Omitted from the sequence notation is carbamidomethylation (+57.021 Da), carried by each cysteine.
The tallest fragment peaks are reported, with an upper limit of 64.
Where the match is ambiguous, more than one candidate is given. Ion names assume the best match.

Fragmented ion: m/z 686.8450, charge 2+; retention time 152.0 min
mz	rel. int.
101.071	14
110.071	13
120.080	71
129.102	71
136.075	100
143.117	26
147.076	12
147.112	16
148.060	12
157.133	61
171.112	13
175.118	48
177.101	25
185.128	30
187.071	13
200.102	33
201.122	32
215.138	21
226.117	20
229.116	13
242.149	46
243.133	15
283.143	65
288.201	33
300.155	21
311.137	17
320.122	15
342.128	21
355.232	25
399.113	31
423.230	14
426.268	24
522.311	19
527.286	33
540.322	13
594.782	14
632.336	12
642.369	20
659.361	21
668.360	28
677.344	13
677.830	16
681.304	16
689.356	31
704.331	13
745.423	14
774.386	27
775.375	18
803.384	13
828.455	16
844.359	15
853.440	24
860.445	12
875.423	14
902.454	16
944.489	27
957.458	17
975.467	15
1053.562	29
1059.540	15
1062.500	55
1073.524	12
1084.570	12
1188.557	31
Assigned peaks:
mz,ion
175.118,y(1)
288.201,y(2)
659.361,y(5)
774.386,y(6)
944.489,y(8)
1073.524,y(9)
1188.557,y(10)
594.782,y(10)++
185.128,b(2)
300.155,b(3)
157.133,a(2)
110.071,imm. H
120.080,imm. F
Peptide candidates: {"AIDEGLDFSHLR": 0.50, "ALDEGLDFSHLR": 0.50}
Leucine and isoleucine cannot be told apart here.
Observed mass: 1371.675 Da

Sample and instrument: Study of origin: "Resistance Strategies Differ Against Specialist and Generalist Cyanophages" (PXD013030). Sample conditions: organism: Synechococcus; treatment: cyanophage infection. Enzyme used for proteolysis: trypsin. Instrument: Q Exactive (fragmentation by HCD).